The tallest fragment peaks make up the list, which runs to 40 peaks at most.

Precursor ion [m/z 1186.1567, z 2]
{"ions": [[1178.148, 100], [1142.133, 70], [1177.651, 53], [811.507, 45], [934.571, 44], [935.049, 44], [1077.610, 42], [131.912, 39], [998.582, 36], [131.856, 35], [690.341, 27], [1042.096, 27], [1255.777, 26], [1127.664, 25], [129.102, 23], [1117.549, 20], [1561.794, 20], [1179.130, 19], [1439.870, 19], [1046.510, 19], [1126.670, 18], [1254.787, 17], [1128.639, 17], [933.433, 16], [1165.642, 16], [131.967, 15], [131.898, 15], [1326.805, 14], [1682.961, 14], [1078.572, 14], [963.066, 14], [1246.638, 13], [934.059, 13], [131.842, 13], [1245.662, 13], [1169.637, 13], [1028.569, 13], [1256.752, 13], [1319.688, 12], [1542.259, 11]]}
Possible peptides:
* SIRLILDCIVKAINEGKGASAEA | 0.90
Elemental formula: C102H179N29O33S
Share of listed intensity explained: 34%
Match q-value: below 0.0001
Protein: Small ribosomal subunit protein uS2 (rpsB, B2UPX6)
Taxon: Akkermansia muciniphila
Neutral mass: 2370.299 Da
Order taken from the database: S1-D7, C8-V10, N14-E15, G16-K17, G18-A23
Marked peaks: 1178.148 -> precursor-NH3²⁺ M+1, 1177.651 -> precursor-NH3²⁺, 811.507 -> b7, 690.341 -> y8, 1127.664 -> b10 M+1, 1117.549 -> y12, 1046.510 -> y11, 1126.670 -> b10, 933.433 -> y10, 934.059 -> b17²⁺, 1245.662 -> y13

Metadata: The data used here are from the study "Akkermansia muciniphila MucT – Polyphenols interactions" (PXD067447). This sample is of Akkermansia muciniphila ATCC BAA-835 origin. Proteins were cut into peptides with trypsin. Spectra were recorded on Orbitrap Exploris 480 using HCD fragmentation.